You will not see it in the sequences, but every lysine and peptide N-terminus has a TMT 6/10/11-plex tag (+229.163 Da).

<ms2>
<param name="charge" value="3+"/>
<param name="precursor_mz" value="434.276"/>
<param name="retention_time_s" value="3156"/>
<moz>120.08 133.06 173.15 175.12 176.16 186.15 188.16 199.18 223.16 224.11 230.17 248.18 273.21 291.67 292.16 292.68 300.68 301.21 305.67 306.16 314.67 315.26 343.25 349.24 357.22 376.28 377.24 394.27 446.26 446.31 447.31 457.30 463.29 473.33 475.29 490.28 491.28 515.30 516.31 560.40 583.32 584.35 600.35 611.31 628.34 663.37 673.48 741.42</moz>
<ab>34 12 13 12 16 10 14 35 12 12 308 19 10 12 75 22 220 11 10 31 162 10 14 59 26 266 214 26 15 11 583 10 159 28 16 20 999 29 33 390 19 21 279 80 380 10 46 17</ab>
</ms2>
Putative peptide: FNHLIAK 99%
Calculated mass: 1299.8069 Da
Share of listed intensity explained: 84%
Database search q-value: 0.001
Precursor neutral mass: 1299.806 Da
Peak assignments:
| m/z | ion |
|---|---|
| 120.08 | immonium F |
| 230.17 | tag ion |
| 305.67 | b3-H2O^2+ |
| 306.16 | b3-NH3^2+ |
| 314.67 | b3^2+ |
| 349.24 | a1 |
| 376.28 | y1 |
| 377.24 | b1 |
| 447.31 | y2 |
| 463.29 | a2 |
| 491.28 | b2 |
| 560.40 | y3 |
| 600.35 | a3 |
| 611.31 | b3-NH3 |
| 628.34 | b3 |
| 673.48 | y4 |
| 741.42 | b4 |

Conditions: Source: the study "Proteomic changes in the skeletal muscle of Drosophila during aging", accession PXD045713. The sample material stems from Drosophila melanogaster. Conditions of this sample: run type: fraction series; strain: w1118; material: thorax (skeletal muscle), male; mixed conditions: age 1 week and 8 weeks; fraction: 15. Proteins were digested with trypsin. Spectra were recorded on Orbitrap Fusion using HCD fragmentation.